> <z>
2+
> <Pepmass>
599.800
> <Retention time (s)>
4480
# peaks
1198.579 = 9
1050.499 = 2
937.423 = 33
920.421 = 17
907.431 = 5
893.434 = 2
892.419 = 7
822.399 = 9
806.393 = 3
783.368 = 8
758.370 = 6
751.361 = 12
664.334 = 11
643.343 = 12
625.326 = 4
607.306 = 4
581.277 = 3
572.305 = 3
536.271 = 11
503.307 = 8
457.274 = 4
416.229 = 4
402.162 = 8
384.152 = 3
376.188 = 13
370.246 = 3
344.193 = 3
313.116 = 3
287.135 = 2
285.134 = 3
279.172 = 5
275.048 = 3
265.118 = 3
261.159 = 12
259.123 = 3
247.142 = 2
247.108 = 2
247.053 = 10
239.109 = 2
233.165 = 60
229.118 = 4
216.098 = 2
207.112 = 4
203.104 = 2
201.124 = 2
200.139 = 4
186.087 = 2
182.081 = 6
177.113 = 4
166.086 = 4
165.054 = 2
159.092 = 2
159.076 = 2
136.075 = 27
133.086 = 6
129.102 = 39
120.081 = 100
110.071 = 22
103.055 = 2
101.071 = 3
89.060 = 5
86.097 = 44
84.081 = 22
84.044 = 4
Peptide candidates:
  KYNETFHFL - firm
Calculated mass: 1197.5819 Da
Intensity explained: 45%
Bond coverage: 4 of 8
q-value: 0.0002
Neutral mass: 1197.585 Da
Residues the ladder does not order: K1-Y2, N3-E4, T5-F6, F8-L9
Explained peaks:
- Imm-E-H2O, 84.044
- Imm-K-NH3, 84.081
- Imm-L/I, 86.097
- Imm-H, 110.071
- Imm-F, 120.081
- Imm-Y, 136.075
- b_4-H2O++, 259.123
- y_2-H2O+, 261.159
- y_2+, 279.172
- y_3+, 416.229
- y_5+, 664.334
- b_6+, 783.368
- y_7+, 907.431
- b_7+, 920.421

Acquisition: Sampled organism(s): Homo sapiens. Conditions of this sample: extract: MHC class I immunoprecipitated peptides. The peptides were analyzed without enzymatic digestion. Run on orbitrap.